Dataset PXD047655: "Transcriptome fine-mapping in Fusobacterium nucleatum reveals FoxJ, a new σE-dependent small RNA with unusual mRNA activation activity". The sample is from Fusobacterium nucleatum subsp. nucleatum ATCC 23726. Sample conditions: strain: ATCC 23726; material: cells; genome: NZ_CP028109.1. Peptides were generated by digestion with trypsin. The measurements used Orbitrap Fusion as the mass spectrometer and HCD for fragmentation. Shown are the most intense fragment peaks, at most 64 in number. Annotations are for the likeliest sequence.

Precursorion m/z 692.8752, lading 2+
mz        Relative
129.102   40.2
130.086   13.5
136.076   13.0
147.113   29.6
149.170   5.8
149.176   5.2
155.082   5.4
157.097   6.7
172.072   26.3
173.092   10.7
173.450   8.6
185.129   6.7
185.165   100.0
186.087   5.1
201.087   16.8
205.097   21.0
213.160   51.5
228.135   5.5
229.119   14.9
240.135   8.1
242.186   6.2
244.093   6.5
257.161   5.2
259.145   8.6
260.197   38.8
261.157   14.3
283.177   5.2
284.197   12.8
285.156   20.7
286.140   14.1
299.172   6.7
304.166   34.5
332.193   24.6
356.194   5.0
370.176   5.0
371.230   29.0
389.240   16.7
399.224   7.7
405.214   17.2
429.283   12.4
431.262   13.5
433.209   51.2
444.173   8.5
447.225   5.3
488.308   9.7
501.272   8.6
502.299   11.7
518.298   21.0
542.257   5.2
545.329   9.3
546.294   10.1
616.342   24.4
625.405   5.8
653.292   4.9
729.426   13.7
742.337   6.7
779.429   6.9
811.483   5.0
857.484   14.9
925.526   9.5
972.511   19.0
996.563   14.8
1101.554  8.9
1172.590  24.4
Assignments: 147.11 -> y1, 261.16 -> y2, 332.19 -> y3, 431.26 -> y4, 502.30 -> y5, 616.34 -> y6, 729.43 -> y7, 857.48 -> y9, 972.51 -> y10, 1101.55 -> y11, 1172.59 -> y12, 213.16 -> b2, 284.20 -> b3, 129.10 -> y1-H2O, 130.09 -> y1-NH3, 185.17 -> a2, 244.09 -> int. DGA, 285.16 -> int. NAV, 299.17 -> int. AIN, 356.19 -> int. GAIN
Possible sequences:
* VIAEDGAINAVANK [near certain, 99%]
Error: +0.0 ppm | Intensity explained: 46% | Bond coverage: 11 of 13 | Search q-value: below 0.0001 | Protein match: Autotransporter beta-domain protein (HMPREF0397_0488, D5RBA3) | Location: 859-872 | Neutral mass: 1383.736 Da | Residues whose order the peaks leave open: V1-I2, G6-A7